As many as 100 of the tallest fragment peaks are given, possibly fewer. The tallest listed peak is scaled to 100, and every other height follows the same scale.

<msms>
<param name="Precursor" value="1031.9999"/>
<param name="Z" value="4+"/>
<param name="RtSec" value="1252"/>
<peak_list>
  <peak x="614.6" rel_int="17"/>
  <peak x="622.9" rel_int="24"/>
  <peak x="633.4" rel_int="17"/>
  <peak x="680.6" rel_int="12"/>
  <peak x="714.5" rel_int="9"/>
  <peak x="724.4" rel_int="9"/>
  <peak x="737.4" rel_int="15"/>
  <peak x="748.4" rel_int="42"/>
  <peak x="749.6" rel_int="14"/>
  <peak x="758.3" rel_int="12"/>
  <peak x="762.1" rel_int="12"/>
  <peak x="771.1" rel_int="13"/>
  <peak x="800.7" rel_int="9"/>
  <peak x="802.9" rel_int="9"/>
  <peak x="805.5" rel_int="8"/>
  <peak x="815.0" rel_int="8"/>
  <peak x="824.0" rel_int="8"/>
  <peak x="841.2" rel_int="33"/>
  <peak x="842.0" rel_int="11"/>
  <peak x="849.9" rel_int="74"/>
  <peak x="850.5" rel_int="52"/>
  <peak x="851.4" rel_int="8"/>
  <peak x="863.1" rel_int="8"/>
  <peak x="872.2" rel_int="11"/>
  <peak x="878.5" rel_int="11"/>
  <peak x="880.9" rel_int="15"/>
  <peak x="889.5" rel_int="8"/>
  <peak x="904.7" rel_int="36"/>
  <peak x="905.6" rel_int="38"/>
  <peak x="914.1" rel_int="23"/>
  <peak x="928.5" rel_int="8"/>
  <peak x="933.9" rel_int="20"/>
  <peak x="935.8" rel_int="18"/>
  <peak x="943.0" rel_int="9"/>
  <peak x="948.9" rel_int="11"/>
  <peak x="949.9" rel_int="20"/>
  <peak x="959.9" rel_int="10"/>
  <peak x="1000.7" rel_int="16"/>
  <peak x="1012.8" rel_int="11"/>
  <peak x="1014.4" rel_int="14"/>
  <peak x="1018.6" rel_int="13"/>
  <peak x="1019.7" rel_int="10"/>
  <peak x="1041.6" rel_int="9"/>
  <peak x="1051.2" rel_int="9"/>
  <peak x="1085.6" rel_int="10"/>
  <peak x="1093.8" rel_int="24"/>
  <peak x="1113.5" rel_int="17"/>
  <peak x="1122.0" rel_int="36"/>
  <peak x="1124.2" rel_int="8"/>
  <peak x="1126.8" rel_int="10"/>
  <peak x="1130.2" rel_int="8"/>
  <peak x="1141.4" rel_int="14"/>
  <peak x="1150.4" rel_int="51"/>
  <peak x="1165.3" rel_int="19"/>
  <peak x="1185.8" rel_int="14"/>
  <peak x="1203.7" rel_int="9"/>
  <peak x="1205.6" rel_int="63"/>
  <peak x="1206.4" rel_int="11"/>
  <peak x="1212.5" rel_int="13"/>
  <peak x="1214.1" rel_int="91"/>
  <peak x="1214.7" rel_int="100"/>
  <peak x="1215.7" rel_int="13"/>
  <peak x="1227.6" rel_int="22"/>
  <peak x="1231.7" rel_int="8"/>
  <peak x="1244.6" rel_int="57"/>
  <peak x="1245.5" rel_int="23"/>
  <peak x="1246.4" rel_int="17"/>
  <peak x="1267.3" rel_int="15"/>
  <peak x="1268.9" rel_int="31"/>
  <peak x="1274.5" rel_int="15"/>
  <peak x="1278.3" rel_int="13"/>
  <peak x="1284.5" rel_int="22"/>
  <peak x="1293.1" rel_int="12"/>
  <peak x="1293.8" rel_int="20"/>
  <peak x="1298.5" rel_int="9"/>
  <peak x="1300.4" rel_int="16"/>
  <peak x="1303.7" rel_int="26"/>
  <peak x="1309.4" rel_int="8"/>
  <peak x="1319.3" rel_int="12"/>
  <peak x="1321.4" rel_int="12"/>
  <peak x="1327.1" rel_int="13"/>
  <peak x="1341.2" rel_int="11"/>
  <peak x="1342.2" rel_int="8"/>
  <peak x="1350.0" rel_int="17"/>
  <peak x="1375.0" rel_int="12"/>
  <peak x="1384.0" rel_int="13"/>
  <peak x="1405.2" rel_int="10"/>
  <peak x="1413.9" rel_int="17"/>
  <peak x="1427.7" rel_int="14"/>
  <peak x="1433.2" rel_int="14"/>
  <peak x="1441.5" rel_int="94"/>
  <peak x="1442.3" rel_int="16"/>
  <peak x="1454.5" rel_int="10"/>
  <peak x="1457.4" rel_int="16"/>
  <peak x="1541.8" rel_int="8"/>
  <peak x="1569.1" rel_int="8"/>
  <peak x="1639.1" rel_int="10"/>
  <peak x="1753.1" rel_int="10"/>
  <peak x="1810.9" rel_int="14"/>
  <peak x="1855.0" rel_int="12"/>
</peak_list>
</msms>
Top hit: NLVTKSPENTQSGALSQQSQAEQPQNDPENGVDSQLSAK (prob. 0.99)
Mods: none
Explained intensity: 39%
Peak identities:
b(27)++: 1441.5
b(23)++: 1214.1
y(16)++: 849.9
y(12): 1244.6
b(22)++: 1150.4
y(7): 748.4
y(21)++: 1122.0
y(9): 904.7
y(17)++: 914.1
y(12) 13C: 1245.5
y(27)++: 1413.9
y(25)++: 1350.0
y(6): 633.4
y(28)++: 1457.4
y(7) 13C: 749.6
b(14): 1427.7
y(22)++: 1185.8
b(26)++: 1384.0
b(15)++: 771.1
y(10): 1018.6
b(11): 1212.5
y(24)++: 1293.1
y(13)++: 680.6
b(17)++: 878.5
b(21)++: 1085.6
y(10) 13C: 1019.7
b(14)++: 714.5

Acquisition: The study's record names Mesomycoplasma hyopneumoniae J and Mesomycoplasma hyopneumoniae 7448. The sample: strain: 7448; treatment: control (no stress). Proteins were digested with trypsin. MS instrument: LTQ Orbitrap Elite | fragmentation: CID. Fragment masses are of low resolution, good to about 0.5 m/z.